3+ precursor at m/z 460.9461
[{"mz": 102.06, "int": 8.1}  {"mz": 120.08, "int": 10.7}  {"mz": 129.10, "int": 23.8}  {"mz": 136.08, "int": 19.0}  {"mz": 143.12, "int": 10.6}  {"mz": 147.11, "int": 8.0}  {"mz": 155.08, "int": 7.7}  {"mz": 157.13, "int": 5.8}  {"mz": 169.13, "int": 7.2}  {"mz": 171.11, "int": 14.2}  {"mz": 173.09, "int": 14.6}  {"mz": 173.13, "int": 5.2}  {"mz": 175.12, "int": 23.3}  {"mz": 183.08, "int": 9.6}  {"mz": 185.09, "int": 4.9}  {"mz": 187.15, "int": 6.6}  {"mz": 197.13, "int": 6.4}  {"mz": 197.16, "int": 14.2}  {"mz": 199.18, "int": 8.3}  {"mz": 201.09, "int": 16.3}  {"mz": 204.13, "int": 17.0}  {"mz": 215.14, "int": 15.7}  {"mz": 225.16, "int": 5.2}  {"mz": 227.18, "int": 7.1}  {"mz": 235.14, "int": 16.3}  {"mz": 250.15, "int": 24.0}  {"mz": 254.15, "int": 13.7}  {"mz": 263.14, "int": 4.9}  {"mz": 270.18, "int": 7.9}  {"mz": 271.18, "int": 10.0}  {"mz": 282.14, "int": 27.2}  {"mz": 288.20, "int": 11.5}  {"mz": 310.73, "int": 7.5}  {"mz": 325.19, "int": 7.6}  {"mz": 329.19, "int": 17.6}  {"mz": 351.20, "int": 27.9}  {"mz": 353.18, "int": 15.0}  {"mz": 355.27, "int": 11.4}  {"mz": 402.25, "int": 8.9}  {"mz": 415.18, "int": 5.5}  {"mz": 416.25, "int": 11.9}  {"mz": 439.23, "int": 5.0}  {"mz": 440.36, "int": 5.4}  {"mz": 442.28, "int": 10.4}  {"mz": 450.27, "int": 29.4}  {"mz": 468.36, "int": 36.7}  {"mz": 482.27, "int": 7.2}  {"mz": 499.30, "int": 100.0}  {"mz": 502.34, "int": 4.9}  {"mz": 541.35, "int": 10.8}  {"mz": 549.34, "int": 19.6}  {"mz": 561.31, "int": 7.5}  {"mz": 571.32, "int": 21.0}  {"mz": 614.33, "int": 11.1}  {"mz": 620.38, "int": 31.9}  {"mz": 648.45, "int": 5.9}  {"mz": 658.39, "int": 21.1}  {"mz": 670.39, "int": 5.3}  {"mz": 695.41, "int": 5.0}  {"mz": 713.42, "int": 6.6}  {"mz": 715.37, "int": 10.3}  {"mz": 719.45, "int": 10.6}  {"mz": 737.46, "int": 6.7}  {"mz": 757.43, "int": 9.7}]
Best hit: KLILPTTDPNLR, secure, 99%
Mods: none
Theoretical neutral mass: 1379.8136 Da
Error: +2.0 ppm
Explained intensity: 34%
Bonds covered: 8 of 11
Precursor neutral mass: 1379.816 Da
Annotated peaks: 169.13 (b3-18(2+)) | 175.12 (y1) | 225.16 (b2-17) | 250.15 (y4(2+)) | 271.18 (y2-17) | 288.20 (y2) | 325.19 (internal-PNL) | 355.27 (b3) | 402.25 (y3) | 415.18 (internal-PTTD) | 440.36 (a4) | 468.36 (b4) | 482.27 (y4-17) | 499.30 (y4) | 561.31 (y10-18(2+)) | 614.33 (y5) | 648.45 (b6-18) | 715.37 (y6)

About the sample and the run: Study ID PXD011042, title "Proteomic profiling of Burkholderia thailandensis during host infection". Organisms in this study: Homo sapiens and Burkholderia thailandensis. Experimental condition: extract: total lysate (input); fraction: gel band 9. The protein sample was treated with trypsin for digestion. Instrument for these spectra: Q Exactive.